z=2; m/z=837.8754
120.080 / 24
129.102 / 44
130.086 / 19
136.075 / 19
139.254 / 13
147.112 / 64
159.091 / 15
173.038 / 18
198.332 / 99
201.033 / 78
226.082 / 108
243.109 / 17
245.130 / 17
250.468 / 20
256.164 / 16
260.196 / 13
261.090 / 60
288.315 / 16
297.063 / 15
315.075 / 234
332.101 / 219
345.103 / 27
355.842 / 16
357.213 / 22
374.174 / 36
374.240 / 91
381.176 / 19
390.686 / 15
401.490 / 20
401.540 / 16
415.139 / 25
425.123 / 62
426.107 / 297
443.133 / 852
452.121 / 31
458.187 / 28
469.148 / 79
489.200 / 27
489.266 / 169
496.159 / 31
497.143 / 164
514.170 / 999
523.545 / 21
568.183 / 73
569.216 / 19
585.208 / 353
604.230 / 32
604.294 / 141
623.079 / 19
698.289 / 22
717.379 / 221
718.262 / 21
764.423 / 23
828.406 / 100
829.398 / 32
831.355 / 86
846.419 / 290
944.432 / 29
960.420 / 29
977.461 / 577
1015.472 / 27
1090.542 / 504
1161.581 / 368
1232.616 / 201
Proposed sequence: C[+39.9949]GNQAALMELDDNLK [more likely than not]
Precursor neutral mass: 1673.736 Da
Fragment assignments: 129.10 y1-H2O; 130.09 y1-NH3; 147.11 y1; 173.04 a2; 201.03 b2; 243.11 internal NQ; 245.13 internal LM; 256.16 internal AAL; 260.20 y2; 261.09 internal ME; 297.06 b3-H2O; 315.08 b3; 345.10 internal DDN; 357.21 y3-NH3; 374.17 internal LME; 374.24 y3; 415.14 a4; 425.12 b4-H2O; 426.11 b4-NH3; 443.13 b4; 458.19 internal LDDN; 489.20 internal MELD; 489.27 y4; 496.16 b5-H2O; 497.14 b5-NH3; 514.17 b5; 568.18 b6-NH3; 585.21 b6; 604.29 y5; 698.29 b7; 717.38 y6; 828.41 y7-H2O; 829.40 y7-NH3; 846.42 y7; 977.46 y8; 1090.54 y9; 1161.58 y10; 1232.62 y11

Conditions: The biological material was derived from Schistosoma mansoni. Sample details: material: esophageal fragment of adult worm; time: adult, 45 days after mouse infection. Protease used: trypsin. The instrument in this experiment was Q Exactive HF.